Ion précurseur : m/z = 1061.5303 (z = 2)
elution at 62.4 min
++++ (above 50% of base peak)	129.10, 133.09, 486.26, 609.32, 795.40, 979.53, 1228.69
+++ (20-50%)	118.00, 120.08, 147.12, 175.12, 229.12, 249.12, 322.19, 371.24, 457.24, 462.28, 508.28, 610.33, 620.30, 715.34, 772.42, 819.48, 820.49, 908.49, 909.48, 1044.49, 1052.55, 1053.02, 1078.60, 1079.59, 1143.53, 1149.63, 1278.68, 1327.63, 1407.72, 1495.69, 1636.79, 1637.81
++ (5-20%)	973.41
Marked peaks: 120.08 is F immonium | 175.12 is y1 | 322.19 is y2 | 371.24 is b3 | 486.26 is b4 | 508.28 is y3 | 609.32 is y4 | 715.34 is b6 | 795.40 is y5 | 908.49 is y6 | 973.41 is b8 | 979.53 is y7 | 1053.02 is precursor-NH3^2+ | 1078.60 is y8 | 1143.53 is b10 | 1149.63 is y9 | 1278.68 is y10 | 1407.72 is y11 | 1636.79 is y13
Best candidate: KLEDNDEEAVALWTWFR
ID confidence: 0.99
Next best: nothing close
Chemical formula: C97H140N24O30
Mass error: +13.8 ppm
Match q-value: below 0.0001
Protein match: Arginine--tRNA ligase (argS, A0AAW8RDA5)
Residues: 217-233
Protein's organism: Carnobacterium divergens
Neutral mass: 2121.046 Da
Stretches of unproven order: K1-E3, N5-D6

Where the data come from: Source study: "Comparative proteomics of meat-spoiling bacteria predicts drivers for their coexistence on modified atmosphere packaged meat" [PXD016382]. Sample conditions: material: bacterial cells; medium: meat simulation medium; time: exponential growth phase. The sample was digested using trypsin. Acquisition details: instrument Q Exactive HF-X, fragmentation HCD.